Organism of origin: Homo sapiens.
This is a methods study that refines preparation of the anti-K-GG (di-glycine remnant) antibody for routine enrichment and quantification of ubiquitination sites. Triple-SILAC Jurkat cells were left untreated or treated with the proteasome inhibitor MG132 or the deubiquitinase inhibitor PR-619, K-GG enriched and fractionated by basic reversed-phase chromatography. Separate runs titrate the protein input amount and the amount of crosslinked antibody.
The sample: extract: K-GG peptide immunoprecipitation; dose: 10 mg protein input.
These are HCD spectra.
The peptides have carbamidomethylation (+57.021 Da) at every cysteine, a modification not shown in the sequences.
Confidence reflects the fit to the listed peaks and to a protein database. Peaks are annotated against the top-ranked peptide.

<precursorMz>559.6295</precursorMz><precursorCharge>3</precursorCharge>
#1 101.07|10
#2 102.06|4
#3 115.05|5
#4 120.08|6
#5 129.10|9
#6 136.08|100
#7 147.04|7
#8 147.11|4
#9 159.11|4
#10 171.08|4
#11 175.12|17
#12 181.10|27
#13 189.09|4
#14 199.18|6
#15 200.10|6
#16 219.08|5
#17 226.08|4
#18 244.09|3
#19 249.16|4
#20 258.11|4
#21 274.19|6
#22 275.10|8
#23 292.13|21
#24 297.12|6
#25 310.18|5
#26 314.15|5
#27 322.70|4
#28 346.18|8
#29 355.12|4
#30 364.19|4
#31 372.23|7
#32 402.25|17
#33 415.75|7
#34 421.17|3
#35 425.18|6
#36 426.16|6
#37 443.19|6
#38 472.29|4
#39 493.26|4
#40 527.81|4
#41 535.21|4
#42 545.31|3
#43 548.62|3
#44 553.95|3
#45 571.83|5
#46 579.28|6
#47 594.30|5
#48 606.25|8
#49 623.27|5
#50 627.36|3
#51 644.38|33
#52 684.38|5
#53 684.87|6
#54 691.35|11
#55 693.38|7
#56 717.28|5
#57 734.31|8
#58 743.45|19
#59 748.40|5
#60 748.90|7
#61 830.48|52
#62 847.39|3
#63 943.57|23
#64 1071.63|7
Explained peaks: 644.38 [y5+]; 322.70 [y5++]; 743.45 [y6+ +V]; 372.23 [y6++]; 830.48 [y7+ +S]; 415.75 [y7++]; 943.57 [y8+ +L]; 472.29 [y8++]; 1071.63 [y9+ +Q]; 571.83 [y10++ +A]; 693.38 [y12++ +EN]; 292.13 [b2+ +YQ]; 421.17 [b3+ +E]; 535.21 [b4+ +N]; 606.25 [b5+ +A]; 734.31 [b6+ +Q]; 847.39 [b7+ +L]; 115.05 [y1-H2O+]; 627.36 [y5-NH3+]; 527.81 [y9-NH3++]; 684.38 [y12-H2O++]; 748.40 [y13-H2O++]; 748.90 [y13-NH3++]; 275.10 [b2-NH3+]; 717.28 [b6-NH3+]; 553.95 [precursor-NH3+++]; 200.10 [internal-AQ]; 226.08 [internal-EN-H2O]; 244.09 [internal-EN]; 258.11 [internal-QE]; 314.15 [internal-NAQ]; 443.19 [internal-QENA]; 101.07 [imm. Q]; 102.06 [imm. E]; 136.08 [imm. Y]; 684.87 [y12-H2O++ isotope]
Potential peptides: {"YQENAQLSVKQVRN": "confident"}
Formula: C71H117N23O24; Intensity explained: 67%; Bonds covered: 8 of 13; From protein: HAUS augmin-like complex subunit 6 (HAUS6, Q7Z4H7); Location: 190-203; Organism: Homo sapiens; Precursor neutral mass: 1675.867 Da; Order not shown by the fragments: Y1-Q2, K10-N14